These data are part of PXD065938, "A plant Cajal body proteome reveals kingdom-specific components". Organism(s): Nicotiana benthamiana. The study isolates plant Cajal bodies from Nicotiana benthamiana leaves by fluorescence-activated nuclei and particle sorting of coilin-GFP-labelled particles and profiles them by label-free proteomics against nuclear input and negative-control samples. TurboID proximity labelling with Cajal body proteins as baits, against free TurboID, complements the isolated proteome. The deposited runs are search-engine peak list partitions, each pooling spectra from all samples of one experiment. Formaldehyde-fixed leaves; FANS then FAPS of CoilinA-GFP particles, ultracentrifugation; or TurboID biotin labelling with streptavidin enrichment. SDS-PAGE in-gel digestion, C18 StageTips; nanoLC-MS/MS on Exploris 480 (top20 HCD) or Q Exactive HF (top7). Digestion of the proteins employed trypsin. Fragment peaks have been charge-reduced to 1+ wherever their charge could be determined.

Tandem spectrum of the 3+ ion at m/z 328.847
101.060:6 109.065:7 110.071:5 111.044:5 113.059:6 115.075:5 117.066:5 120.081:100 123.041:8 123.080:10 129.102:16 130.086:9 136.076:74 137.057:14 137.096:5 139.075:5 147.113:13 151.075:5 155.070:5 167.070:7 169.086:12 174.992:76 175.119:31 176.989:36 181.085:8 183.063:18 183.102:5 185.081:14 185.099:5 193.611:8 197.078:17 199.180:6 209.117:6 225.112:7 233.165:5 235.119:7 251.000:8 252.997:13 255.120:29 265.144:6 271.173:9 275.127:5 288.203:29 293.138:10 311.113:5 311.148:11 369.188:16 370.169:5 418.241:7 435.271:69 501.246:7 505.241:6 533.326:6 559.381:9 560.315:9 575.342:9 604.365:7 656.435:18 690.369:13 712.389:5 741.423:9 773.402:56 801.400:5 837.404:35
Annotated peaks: 175.119 (y1); 288.203 (y2); 435.271 (y3); 271.173 (y2-17); 418.241 (y3-17); 369.188 (b4-18); 370.169 (b4-17); 185.099 (b4-18(2+)); 120.081 (immonium F); 136.076 (immonium Y)
Top candidate: KGNSYFIR
Assignment confidence: 45%
Could also be: KGNSYFLR (prob. 45%)